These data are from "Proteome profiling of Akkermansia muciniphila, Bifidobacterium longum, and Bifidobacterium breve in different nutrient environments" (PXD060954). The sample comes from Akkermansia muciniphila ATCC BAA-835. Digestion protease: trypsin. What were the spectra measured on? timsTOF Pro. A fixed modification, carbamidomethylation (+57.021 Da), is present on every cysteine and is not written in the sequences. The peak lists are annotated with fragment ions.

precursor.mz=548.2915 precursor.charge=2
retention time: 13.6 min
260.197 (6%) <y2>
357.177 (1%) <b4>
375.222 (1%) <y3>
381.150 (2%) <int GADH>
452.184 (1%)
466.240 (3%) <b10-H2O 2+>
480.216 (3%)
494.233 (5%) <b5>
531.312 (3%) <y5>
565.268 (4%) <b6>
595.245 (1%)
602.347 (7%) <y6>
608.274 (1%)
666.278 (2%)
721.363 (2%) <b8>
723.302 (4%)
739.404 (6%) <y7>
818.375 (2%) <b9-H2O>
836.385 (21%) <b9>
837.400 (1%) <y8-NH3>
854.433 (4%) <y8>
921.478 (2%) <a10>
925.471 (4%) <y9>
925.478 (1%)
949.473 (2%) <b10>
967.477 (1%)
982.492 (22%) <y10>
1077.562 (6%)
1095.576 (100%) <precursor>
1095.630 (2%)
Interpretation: IGADHAGVDLK - 0.99
Modified residues: none | Molecular formula: C47H78N14O16 | Monoisotopic mass: 1094.5720 Da | Error: -3.3 ppm | Intensity explained: 89% | Cleavages seen: 9 of 10 | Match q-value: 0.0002 | Protein: Serine hydroxymethyltransferase (glyA, B2UM06) | Position in protein: 13-23 | Protein's organism: Akkermansia muciniphila | Precursor neutral mass: 1094.568 Da | Specificity: one end was not made by the enzyme | Residues the ladder does not order: G7-V8